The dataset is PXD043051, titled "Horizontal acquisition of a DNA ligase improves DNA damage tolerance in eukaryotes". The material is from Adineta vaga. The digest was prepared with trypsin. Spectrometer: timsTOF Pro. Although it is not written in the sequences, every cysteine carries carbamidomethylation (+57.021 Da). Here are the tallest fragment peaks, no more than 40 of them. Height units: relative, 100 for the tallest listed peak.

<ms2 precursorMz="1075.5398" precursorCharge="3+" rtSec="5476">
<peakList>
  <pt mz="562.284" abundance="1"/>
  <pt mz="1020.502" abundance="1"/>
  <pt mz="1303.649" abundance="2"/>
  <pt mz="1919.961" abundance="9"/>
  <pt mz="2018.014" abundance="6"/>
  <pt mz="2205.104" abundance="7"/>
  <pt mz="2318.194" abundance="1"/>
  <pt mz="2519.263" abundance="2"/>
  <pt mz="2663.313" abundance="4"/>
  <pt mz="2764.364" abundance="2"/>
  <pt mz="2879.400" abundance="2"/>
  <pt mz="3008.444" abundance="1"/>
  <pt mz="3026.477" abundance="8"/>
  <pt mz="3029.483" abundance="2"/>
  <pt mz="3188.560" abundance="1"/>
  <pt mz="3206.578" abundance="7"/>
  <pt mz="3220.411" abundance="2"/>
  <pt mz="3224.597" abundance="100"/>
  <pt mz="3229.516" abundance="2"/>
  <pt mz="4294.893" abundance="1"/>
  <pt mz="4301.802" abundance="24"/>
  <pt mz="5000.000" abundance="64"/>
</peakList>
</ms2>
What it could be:
- VVFDTGSSNLWIPSVHCSLLDIACQLHR | fairly confident, 90%
Theoretical neutral mass: 3223.5907 Da
Explained intensity: 52%
Bonds covered: 8 of 27
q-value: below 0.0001
Source protein: Cathepsin D (KXQ929_LOCUS48156, A0A820L1E2)
Residues: 62-89
Observed mass: 3223.598 Da
Annotation: 3224.597: precursor; 3026.477: y(26); 2205.104: y(18); 2663.313: y(23); 2519.263: y(21); 1303.649: y(22)++; 2764.364: y(24); 2879.400: y(25); 2318.194: y(19); 3008.444: y(26)-H2O; 1020.502: b(10); 562.284: b(5)